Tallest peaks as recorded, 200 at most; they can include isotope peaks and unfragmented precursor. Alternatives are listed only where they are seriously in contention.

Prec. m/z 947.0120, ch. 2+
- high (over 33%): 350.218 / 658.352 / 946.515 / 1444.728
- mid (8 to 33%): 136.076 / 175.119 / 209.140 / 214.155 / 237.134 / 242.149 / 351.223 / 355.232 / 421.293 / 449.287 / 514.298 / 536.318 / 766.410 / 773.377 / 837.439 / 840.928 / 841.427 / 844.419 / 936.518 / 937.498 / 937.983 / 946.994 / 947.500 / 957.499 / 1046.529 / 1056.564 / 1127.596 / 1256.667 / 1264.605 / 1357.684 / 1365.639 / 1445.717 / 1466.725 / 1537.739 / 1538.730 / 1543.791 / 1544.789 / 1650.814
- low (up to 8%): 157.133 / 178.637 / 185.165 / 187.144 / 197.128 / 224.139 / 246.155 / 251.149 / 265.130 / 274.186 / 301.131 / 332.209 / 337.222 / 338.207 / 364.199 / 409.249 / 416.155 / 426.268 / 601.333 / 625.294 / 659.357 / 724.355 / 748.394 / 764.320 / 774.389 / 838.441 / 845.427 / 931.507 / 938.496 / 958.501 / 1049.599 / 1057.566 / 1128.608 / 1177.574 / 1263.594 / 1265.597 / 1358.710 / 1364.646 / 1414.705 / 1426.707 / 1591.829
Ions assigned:
175.119: y1
185.165: a2
209.140: internal VH-CO
237.134: internal VH
332.209: b3-H2O
350.218: b3
351.223: b3 13C
421.293: a4
449.287: b4
514.298: y4
536.318: b5
601.333: y5
658.352: y6
659.357: y6 13C
748.394: b7-H2O
766.410: b7
773.377: y7
837.439: b8
838.441: b8 13C
840.928: y16²⁺
841.427: y16²⁺ 13C
844.419: y8
845.427: y8 13C
936.518: b9
957.499: y9
958.501: y9 13C
1049.599: b10
1056.564: y10
1057.566: y10 13C
1127.596: y11
1128.608: y11 13C
1357.684: y13
1426.707: y14-H2O
1444.728: y14
1543.791: y15
1544.789: y15 13C
Best match: LVHVSTEAVLADGSPLER
Conf.: high
Mods: none
Chemical formula: C82H137N23O28
Precursor error: +4.8 ppm
Source protein: NAD dependent epimerase/dehydratase family protein (MXAN_5850, Q1D036)
Residues: 110-127
Species: Myxococcus xanthus
Order not shown by the fragments: L1-V2, T6-E7, P15-E17
Apparently also in the isolation window: QLLATTSMDNQTELAVR/2 at m/z 945.98, with b2 242.149, y2 274.186, b3 355.232, b4 426.268, y11 1263.594, y12 1364.646

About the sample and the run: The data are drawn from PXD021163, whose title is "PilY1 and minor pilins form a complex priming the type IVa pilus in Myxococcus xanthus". Source species: Myxococcus xanthus DK 1622. The study asks how PilY1 and four minor pilins contribute to type IVa pilus extension in Myxococcus xanthus. Label-free proteomics was used on whole-cell extracts of cells grown on CTT agar and on pull-downs of tagged PilY1.3 or PilW3 against tagged GFP controls, to find interaction partners within the pilus machine. Digest: trypsin. Which instrument? Q Exactive.